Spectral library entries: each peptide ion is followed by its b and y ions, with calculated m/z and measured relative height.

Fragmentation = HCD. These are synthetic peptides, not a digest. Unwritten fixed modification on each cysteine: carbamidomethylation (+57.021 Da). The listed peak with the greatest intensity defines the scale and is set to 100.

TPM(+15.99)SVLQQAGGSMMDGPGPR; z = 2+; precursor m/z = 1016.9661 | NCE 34
175.12 23 y1
272.17 7 y2
433.18 13 b4
483.27 100 y5
532.24 6 b5
598.29 6 y6
947.41 8 y9
1004.43 10 y10
1061.45 32 y11
1132.49 50 y12
1260.55 29 y13
1388.60 30 y14
1501.69 31 y15

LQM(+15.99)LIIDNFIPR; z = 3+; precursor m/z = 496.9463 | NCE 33
175.12 100 y1
242.15 33 b2
272.17 82 y2
385.26 51 y3
389.19 68 b3
502.27 57 b4
532.32 37 y4
646.37 48 y5
761.39 52 y6

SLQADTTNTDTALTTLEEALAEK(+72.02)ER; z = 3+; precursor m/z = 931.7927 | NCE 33
175.12 21 y1
201.12 18 b2
304.16 13 y2
329.18 24 b3
400.22 11 b4
504.28 37 y3
515.25 13 b5
616.29 12 b6
633.32 55 y4
704.36 100 y5
717.34 6 b7
817.44 57 y6
888.48 48 y7
931.47 4 y16^2+
932.43 7 b9
1017.52 43 y8
1146.56 68 y9
1219.54 20 b12
1259.65 26 y10
1332.63 4 b13
1360.70 21 y11
1461.74 17 y12
1574.83 5 y13
1645.86 3 y14

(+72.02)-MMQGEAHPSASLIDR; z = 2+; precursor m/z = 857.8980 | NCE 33
175.12 42 y1
290.15 3 y2
403.23 3 y3
516.31 20 y4
603.35 7 y5
858.47 100 y8
995.53 18 y9
1066.56 14 y10
1195.61 4 y11
1252.63 10 y12
1380.69 4 y13

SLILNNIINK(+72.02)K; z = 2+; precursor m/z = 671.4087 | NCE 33
147.11 18 y1
201.12 100 b2
314.21 40 b3
347.23 34 y2
427.29 3 b4
461.27 47 y3
541.33 2 b5
574.36 43 y4
655.38 6 b6
687.44 13 y5
768.46 4 b7
801.48 21 y6
915.53 55 y7
1028.61 58 y8
1141.69 16 y9

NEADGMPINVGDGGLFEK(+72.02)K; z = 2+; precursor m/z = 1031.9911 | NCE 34
147.11 68 y1
244.09 23 b2
347.23 81 y2
476.27 47 y3
623.34 27 y4
828.36 4 b8
942.40 4 b9
1270.54 9 b13
1440.64 45 b15
1587.71 25 b16
1716.75 100 b17
1916.87 4 b18

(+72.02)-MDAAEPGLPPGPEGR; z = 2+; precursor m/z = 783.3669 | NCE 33
175.12 6 y1
232.14 3 y2
355.19 12 y7^2+
458.24 3 y4
488.76 2 y10^2+
515.26 6 y5
612.31 6 y6
709.36 90 y7
822.45 2 y8
879.47 4 y9
976.52 100 y10
1105.56 10 y11
1176.60 8 y12
1362.66 1 y14

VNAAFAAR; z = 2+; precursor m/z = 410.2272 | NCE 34
175.12 66 y1
214.12 58 b2
232.63 2 y4^2+
246.16 16 y2
285.16 19 b3
317.19 28 y3
356.19 2 b4
464.26 97 y4
535.30 67 y5
606.34 100 y6
720.38 70 y7

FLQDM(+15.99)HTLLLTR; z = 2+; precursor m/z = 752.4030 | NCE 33
175.12 67 y1
261.16 45 b2
276.17 33 y2
389.22 11 b3
389.25 62 y3
427.27 11 y7^2+
500.78 10 y8^2+
502.33 54 y4
504.25 17 b4
558.30 9 y9^2+
615.42 77 y5
622.33 22 y10^2+
678.87 30 y11^2+
716.47 100 y6
788.34 13 b6
853.53 94 y7
1000.56 16 y8
1115.59 39 y9
1243.65 39 y10

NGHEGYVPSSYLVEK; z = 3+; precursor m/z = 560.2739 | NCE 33
147.11 16 y1
172.07 1 b2
276.16 19 y2
309.13 12 b3
329.63 1 b6^2+
375.22 13 y3
438.17 12 b4
461.75 45 y8^2+
495.19 19 b5
651.37 7 y5
658.26 100 b6
738.40 24 y6
757.33 33 b7
825.44 46 y7
922.49 59 y8

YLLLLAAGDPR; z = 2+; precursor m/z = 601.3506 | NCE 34
175.12 8 y1
272.17 100 y2
277.15 32 b2
387.20 1 y3
390.24 17 b3
444.22 1 y4
503.32 3 b4
515.26 4 y5
586.29 13 y6
616.41 1 b5
699.38 15 y7
812.46 11 y8
925.55 10 y9
1038.63 1 y10

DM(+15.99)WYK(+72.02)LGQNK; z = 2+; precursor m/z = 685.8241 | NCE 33
147.11 100 y1
261.16 51 y2
263.07 48 b2
389.21 32 y3
446.24 25 y4
463.21 96 b6^2+
559.32 41 y5
759.44 31 y6
922.50 22 y7
1108.58 32 y8

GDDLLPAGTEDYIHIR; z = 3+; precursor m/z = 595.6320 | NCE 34
173.06 20 b2
175.12 26 y1
288.08 100 b3
288.20 15 y2
351.21 2 y5^2+
401.17 45 b4
425.26 35 y3
473.24 2 y7^2+
514.25 11 b5
523.77 4 y8^2+
538.35 20 y4
552.28 13 y9^2+
587.80 14 y10^2+
636.32 92 y11^2+
692.86 6 y12^2+
701.41 44 y5
816.44 39 y6
945.48 36 y7
1046.53 19 y8
1103.55 97 y9
1174.59 74 y10
1271.64 10 y11

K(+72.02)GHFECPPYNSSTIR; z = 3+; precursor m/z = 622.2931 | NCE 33
175.12 76 y1
258.14 10 b2
288.20 9 y2
336.16 8 b5^2+
339.18 8 y6^2+
389.25 7 y3
395.20 23 b3
469.24 14 y8^2+
476.28 17 y4
517.77 39 y9^2+
542.27 12 b4
563.31 37 y5
671.31 26 b5
677.36 100 y6
840.42 48 y7
937.47 87 y8
1194.56 10 y10